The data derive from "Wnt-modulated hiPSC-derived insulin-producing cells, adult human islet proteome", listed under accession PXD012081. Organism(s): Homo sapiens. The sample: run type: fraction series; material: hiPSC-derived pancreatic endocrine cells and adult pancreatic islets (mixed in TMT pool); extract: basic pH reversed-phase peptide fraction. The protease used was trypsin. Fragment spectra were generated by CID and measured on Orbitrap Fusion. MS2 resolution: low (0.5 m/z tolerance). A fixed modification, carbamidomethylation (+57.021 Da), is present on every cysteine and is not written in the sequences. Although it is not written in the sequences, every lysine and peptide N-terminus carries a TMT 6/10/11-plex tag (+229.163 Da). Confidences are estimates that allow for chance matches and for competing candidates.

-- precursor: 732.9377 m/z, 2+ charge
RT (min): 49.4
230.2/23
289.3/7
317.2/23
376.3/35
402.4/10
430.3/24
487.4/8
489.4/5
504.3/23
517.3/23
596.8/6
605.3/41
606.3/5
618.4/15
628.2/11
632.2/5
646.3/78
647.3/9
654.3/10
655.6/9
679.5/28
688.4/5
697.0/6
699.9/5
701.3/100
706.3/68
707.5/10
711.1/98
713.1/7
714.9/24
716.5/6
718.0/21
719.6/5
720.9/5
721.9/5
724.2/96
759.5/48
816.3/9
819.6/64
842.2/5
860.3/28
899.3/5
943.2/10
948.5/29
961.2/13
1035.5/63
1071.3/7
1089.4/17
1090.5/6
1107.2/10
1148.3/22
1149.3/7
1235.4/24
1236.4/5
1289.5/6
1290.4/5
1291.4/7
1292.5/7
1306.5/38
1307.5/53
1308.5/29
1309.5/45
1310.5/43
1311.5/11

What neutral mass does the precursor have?
It comes to 1463.861 Da, via (m/z − 1.00728) × 2.

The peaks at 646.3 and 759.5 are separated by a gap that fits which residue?
A residue mass of 113.1, that of leucine or isoleucine (L/I), matches the observed gap of 113.2.

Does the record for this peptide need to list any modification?
The answer is no.

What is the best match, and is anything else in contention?
SLSELTTQK - 99%

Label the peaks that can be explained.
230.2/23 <none>
289.3/7 <a1>
317.2/23 <b1>
376.3/35 <y1>
402.4/10 <a2>
430.3/24 <b2>
487.4/8 <y2-NH3>
489.4/5 <a3>
504.3/23 <y2>
517.3/23 <b3>
596.8/6 <none>
605.3/41 <y3>
606.3/5 <y3 isotope>
618.4/15 <a4>
628.2/11 <b4-H2O>
632.2/5 <none>
646.3/78 <b4>
647.3/9 <b4 isotope>
654.3/10 <none>
655.6/9 <none>
679.5/28 <none>
688.4/5 <y4-H2O>
697.0/6 <none>
699.9/5 <none>
701.3/100 <none>
706.3/68 <y4>
707.5/10 <y4 isotope>
711.1/98 <none>
713.1/7 <none>
714.9/24 <none>
716.5/6 <none>
718.0/21 <none>
719.6/5 <none>
720.9/5 <none>
721.9/5 <none>
724.2/96 <p-H2O++>
759.5/48 <b5>
816.3/9 <none>
819.6/64 <y5>
842.2/5 <none>
860.3/28 <b6>
899.3/5 <none>
943.2/10 <none>
948.5/29 <y6>
961.2/13 <none>
1035.5/63 <y7>
1071.3/7 <none>
1089.4/17 <b8>
1090.5/6 <b8 isotope>
1107.2/10 <none>
1148.3/22 <none>
1149.3/7 <none>
1235.4/24 <none>
1236.4/5 <none>
1289.5/6 <none>
1290.4/5 <none>
1291.4/7 <none>
1292.5/7 <none>
1306.5/38 <none>
1307.5/53 <none>
1308.5/29 <none>
1309.5/45 <none>
1310.5/43 <none>
1311.5/11 <none>

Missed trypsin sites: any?
It has none.

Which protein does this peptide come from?
Myosin-3 (MYH3, P11055), residues 1270 to 1278.

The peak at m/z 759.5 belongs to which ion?
Peak m/z 759.5 -> b5: the first 5 residues (SLSEL), charge 1+.

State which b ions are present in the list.
b1, b2, b3, b4, b5, b6 and b8.